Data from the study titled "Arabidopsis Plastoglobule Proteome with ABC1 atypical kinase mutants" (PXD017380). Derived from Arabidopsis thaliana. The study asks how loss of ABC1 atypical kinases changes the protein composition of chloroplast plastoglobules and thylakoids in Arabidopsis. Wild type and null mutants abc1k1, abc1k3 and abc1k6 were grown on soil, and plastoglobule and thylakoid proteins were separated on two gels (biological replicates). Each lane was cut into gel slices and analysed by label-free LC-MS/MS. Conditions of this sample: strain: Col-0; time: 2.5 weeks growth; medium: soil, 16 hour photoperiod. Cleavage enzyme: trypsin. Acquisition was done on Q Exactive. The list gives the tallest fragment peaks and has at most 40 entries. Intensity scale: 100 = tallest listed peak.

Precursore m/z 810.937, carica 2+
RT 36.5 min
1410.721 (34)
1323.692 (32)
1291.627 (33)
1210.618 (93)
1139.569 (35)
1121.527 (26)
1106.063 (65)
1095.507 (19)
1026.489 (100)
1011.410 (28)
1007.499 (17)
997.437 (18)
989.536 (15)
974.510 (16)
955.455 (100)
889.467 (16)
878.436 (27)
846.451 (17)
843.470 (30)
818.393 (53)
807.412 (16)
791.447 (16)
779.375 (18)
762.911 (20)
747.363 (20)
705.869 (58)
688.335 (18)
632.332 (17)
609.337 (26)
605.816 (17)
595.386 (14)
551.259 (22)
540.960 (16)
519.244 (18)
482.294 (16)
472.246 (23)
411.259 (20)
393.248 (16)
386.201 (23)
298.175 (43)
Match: PLSLALAHADIDEAGK (secure, 99%)
Formula: C71H117N19O24; Explained intensity: 62%; Cleavages seen: 11 of 15; Observed mass: 1619.859 Da
Ions assigned:
mz,ion
519.244,y5+
632.332,y6+
747.363,y7+
818.393,y8+
955.455,y9+
1026.489,y10+
1139.569,y11+
1210.618,y12+
605.816,y12++
1323.692,y13+
1410.721,y14+
705.869,y14++
298.175,b3+
411.259,b4+
482.294,b5+
595.386,b6+
989.536,b10+
609.337,b12++
386.201,y4-H2O+
393.248,b4-H2O+